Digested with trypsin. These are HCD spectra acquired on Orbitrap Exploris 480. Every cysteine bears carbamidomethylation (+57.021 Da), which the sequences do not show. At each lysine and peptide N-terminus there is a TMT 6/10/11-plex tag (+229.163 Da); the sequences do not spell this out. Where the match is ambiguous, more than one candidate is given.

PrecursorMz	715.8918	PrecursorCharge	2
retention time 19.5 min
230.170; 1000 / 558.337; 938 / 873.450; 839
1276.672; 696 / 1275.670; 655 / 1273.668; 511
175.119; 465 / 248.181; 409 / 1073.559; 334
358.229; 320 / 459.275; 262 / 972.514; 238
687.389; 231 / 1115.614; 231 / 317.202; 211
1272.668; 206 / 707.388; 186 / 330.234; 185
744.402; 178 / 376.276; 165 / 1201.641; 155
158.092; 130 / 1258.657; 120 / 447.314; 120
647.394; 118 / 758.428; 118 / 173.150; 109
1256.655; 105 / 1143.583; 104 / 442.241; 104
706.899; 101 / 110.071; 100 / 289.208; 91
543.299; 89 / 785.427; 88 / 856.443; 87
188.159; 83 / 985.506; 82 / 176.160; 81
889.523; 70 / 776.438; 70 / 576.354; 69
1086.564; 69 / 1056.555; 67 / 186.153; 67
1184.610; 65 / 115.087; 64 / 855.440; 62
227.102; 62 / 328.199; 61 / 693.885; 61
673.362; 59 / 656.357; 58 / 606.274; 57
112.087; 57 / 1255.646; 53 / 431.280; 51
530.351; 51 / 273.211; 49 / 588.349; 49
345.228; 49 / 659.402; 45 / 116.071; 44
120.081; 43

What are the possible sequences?
QTVEADVNGLR
Posterior probability: 99%

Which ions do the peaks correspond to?
imm(R-NH3) 112.09
y1-NH3 158.09
y1 175.12
cleaved tag 230.17
y3-NH3 328.20
a1 330.23
y3 345.23
b1 358.23
a2 431.28
y4-NH3 442.24
b2 459.28
a3 530.35
b3 558.34
y6 673.36
b4 687.39
parent-H2O++ 706.90
parent-NH3++ 707.39
y7 744.40
b5 758.43
b6-H2O 855.44
b6 873.45
b7 972.51
y10 1073.56
b8 1086.56
b9 1143.58
b10 1256.66